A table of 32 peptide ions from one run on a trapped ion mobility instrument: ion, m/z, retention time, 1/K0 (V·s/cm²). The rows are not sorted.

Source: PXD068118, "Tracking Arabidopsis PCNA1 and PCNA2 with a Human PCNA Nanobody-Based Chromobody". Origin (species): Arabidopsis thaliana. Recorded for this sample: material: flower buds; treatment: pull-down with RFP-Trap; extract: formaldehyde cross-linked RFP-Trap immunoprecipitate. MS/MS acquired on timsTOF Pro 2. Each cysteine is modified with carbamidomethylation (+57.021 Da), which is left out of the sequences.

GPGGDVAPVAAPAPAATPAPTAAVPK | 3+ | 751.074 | 42.3 min | 1.068
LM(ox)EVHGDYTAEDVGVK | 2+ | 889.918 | 37.9 min | 1.112
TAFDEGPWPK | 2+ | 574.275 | 38.7 min | 0.878
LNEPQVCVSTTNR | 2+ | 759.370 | 23.6 min | 0.999
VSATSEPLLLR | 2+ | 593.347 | 43.1 min | 0.903
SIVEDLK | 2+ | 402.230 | 26.1 min | 0.786
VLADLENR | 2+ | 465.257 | 22.0 min | 0.814
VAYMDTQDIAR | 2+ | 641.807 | 28.2 min | 0.937
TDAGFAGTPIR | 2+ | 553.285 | 28.1 min | 0.846
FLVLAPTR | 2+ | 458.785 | 45.8 min | 0.820
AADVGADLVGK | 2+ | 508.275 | 24.4 min | 0.859
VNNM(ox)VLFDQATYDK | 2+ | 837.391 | 38.2 min | 1.062
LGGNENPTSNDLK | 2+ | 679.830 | 15.7 min | 0.947
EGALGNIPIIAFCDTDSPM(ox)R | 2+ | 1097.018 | 71.1 min | 1.206
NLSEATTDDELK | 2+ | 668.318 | 20.2 min | 0.933
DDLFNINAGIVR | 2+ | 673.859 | 64.1 min | 0.965
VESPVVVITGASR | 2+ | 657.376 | 46.6 min | 0.962
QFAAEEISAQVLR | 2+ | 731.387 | 55.3 min | 0.967
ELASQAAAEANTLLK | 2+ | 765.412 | 51.1 min | 1.022
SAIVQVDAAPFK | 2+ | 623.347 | 45.7 min | 0.916
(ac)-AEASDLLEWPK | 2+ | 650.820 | 70.5 min | 0.991
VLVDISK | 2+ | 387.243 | 27.2 min | 0.754
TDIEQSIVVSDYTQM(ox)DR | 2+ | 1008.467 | 43.6 min | 1.166
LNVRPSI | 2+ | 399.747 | 29.3 min | 0.790
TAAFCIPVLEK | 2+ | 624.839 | 64.4 min | 0.900
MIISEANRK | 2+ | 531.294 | 15.4 min | 0.871
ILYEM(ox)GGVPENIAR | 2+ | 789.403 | 38.2 min | 1.029
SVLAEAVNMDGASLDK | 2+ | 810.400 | 49.9 min | 1.059
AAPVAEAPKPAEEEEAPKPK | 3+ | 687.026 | 15.3 min | 0.920
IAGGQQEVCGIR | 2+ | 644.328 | 17.9 min | 0.920
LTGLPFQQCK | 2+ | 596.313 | 40.9 min | 0.893
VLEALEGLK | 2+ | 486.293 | 45.5 min | 0.837